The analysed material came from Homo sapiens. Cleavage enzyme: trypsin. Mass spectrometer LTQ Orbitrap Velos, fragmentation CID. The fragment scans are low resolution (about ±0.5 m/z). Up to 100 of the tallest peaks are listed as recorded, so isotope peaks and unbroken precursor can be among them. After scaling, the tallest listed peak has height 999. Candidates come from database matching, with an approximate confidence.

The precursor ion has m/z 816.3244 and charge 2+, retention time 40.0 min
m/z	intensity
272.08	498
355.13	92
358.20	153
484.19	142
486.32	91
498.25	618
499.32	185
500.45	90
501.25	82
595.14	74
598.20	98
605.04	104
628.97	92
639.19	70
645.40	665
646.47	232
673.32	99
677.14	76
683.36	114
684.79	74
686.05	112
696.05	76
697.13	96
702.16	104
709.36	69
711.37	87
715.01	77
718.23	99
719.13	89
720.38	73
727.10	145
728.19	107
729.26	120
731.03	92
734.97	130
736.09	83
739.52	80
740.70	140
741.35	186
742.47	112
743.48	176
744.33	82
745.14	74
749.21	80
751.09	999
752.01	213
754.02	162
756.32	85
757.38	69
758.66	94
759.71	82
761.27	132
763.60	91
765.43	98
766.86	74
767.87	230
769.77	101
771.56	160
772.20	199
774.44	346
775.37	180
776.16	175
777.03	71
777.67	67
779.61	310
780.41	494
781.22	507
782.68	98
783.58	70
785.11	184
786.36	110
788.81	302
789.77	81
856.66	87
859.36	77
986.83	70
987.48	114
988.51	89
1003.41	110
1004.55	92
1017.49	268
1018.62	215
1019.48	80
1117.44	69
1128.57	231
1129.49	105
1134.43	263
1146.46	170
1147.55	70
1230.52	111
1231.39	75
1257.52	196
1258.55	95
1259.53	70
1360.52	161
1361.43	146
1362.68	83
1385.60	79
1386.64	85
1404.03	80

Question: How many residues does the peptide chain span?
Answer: Peptide length = 12 residues.

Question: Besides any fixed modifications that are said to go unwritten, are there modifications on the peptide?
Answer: Yes, as follows: phosphorylation on Y6.

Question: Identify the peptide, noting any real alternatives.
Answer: MPEQEY(ph)EFPEPR, 99%

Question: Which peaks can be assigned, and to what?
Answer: 272.08: y2, 498.25: y4, 645.40: y5, 774.44: y6, 1017.49: y7, 1146.46: y8, 751.09: y11++, 358.20: b3, 486.32: b4, 987.48: b7, 1134.43: b8, 1360.52: b10, 1257.52: y9-NH3, 1385.60: y10-H2O, 598.20: b5-NH3, 1117.44: b8-NH3, 499.32: y4 iso1, 646.47: y5 iso1, 775.37: y6 iso1, 988.51: b7 iso1, 1018.62: y7 iso1, 1147.55: y8 iso1, 1258.55: y9-NH3 iso1, 1361.43: b10 iso1

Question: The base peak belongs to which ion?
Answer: m/z 751.09 is identified as y11++, representing the last 11 residues (PEQEYEFPEPR), charge 2+.

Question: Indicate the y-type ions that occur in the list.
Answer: y2, y4, y5, y6, y7, y8 and y11.

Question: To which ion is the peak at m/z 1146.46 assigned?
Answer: The annotation at m/z 1146.46 is y8, which stands for the last 8 residues (EYEFPEPR), charge 1+.

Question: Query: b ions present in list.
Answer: b3, b4, b7, b8 and b10.